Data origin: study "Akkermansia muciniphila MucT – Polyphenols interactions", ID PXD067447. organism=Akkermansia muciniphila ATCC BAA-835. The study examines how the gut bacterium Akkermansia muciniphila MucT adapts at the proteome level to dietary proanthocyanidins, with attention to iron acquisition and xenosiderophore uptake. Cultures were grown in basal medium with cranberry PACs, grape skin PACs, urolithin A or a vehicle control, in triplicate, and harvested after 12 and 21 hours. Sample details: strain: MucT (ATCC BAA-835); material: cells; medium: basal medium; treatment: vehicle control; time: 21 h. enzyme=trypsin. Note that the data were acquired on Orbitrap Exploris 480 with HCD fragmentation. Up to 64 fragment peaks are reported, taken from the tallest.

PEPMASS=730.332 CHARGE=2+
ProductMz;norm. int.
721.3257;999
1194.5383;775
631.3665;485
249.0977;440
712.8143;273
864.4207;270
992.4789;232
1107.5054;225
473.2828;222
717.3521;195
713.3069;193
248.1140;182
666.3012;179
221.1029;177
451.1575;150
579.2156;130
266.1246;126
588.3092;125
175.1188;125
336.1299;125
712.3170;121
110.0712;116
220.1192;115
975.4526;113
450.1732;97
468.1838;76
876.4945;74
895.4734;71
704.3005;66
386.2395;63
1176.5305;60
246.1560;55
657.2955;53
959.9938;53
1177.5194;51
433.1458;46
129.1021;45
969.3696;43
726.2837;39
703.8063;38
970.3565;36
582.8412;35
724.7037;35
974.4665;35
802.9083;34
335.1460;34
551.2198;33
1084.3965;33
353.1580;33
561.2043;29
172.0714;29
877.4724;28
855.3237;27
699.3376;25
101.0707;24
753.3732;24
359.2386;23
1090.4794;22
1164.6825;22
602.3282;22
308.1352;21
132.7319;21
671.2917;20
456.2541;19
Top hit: QHSDQFEDNLAR, 99%
Modified residues: none | Monoisotopic mass: 1458.6488 Da | Share of listed intensity explained: 72% | Backbone bonds with an ion: 11 of 11 | Protein: 3'-5' exonuclease (Amuc_0573, B2UPD3) | Measured neutral mass: 1458.649 Da | Order not fixed by the main ion series: none
Labelled peaks: 101.0707 a1; 110.0712 immonium H; 175.1188 y1; 246.1560 y2; 248.1140 b2-18; 249.0977 b2-17; 266.1246 b2; 335.1460 b3-18; 336.1299 b3-17; 353.1580 b3; 359.2386 y3; 450.1732 b4-18; 451.1575 b4-17; 456.2541 y4-17; 468.1838 b4; 473.2828 y4; 551.2198 b9^2+; 579.2156 b5-17; 588.3092 y5; 657.2955 y11-18^2+; 666.3012 y11^2+; 699.3376 y6-18; 717.3521 y6; 721.3257 p-18^2+; 726.2837 b6-17; 855.3237 b7-17; 864.4207 y7; 969.3696 b8-18; 970.3565 b8-17; 974.4665 y8-18; 975.4526 y8-17; 992.4789 y8; 1084.3965 b9-17; 1090.4794 y9-17; 1107.5054 y9; 1176.5305 y10-18; 1177.5194 y10-17; 1194.5383 y10